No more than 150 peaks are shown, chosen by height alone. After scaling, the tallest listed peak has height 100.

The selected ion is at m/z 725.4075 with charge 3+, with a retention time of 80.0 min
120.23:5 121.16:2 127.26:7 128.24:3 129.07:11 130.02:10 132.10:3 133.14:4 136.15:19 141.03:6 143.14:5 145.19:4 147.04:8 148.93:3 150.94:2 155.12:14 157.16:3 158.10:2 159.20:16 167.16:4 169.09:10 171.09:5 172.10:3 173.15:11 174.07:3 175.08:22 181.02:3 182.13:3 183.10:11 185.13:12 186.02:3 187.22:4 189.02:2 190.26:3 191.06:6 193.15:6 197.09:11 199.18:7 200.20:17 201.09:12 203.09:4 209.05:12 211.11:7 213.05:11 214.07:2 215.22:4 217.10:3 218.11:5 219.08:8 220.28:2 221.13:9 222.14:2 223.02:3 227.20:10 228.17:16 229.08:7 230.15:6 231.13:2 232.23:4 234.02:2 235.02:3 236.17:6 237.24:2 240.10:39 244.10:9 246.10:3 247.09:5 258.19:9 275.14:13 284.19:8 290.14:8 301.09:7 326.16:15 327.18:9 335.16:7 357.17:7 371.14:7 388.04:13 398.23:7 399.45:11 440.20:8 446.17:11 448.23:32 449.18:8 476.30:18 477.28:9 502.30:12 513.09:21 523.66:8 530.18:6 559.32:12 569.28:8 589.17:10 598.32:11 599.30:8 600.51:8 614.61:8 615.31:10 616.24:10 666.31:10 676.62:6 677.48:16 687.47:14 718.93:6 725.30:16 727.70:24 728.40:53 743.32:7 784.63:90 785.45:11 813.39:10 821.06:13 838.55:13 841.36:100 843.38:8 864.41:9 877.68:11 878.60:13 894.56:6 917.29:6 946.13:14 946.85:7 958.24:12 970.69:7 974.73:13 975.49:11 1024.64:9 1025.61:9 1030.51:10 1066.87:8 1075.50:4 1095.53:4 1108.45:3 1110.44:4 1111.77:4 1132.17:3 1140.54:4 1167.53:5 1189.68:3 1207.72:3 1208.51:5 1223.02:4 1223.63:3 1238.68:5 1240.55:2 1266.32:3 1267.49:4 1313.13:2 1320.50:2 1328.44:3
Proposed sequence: EPGPILITASSNRPPAVLWR
Match probability: 0.99
Formula: C99H160N28O27; Mass error: -0.0 ppm; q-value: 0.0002; Protein: 3'(2'),5-bisphosphonucleoside 3'(2')-phosphohydrolase (cysQ, I7FGK6); Precursor neutral mass: 2173.201 Da; Residues the ladder does not order: E1-P2, P4-I5, A9-S10, S11-R13, P14-W19
Ions assigned:
  159.20 immonium W
  175.08 y1
  199.18 a2
  209.05 b2-H2O
  227.20 b2
  284.19 b3
  399.45 y10+++
  476.30 b5-H2O
  598.32 y10++
  677.48 y12++
  728.40 y13++
  784.63 y14++
  838.55 y7
  841.36 y15++
  946.13 y17++
  974.73 y18++

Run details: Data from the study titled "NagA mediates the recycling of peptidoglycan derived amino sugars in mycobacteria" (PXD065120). Organism: Mycolicibacterium smegmatis. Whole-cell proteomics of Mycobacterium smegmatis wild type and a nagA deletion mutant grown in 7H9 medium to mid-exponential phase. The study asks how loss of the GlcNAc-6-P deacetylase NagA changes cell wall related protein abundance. Experimental condition: material: whole cells; medium: Middlebrook 7H9; time: mid-exponential phase (OD600 0.8); genotype: nagA deletion mutant. Protease: trypsin. Which instrument? Orbitrap Fusion. Low-resolution MS/MS; allow 0.5 m/z on fragment masses.